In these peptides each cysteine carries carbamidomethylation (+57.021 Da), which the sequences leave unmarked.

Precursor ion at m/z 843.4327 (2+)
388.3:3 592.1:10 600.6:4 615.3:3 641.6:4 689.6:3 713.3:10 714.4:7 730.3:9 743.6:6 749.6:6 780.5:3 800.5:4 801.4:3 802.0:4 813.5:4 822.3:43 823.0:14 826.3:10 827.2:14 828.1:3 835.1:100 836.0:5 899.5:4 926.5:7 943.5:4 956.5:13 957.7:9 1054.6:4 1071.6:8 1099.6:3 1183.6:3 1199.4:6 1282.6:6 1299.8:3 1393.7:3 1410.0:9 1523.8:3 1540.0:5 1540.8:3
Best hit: [+43.0058]-RQEASDNVQQVQIK - 0.50
Measured neutral mass: 1684.851 Da
Annotation: y3 (388.3), y6 (743.6), y8 (956.5), y9 (1071.6), b6 (730.3), b8 (943.5), b10 (1199.4), b13 (1540.0), b6-NH3 (713.3), b7-H2O (826.3), b7-NH3 (827.2), b8-NH3 (926.5), b7-NH3 isotope (828.1), y8 isotope (957.7), b13 isotope (1540.8)

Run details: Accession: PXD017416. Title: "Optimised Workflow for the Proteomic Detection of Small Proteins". Taxon: Bacillus subtilis subsp. subtilis str. 168. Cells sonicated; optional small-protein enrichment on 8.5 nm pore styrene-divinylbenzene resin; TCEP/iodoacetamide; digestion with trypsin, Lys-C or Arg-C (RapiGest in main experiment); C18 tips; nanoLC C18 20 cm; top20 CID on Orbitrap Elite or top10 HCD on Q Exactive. Sample conditions: strain: 168 trp+; material: cells; extract: Lys-C digest; method: LTQ Orbitrap Elite, CID. The proteins were cleaved with trypsin. For these spectra the fragmentation method was CID. Fragment masses are of low resolution, good to about 0.5 m/z.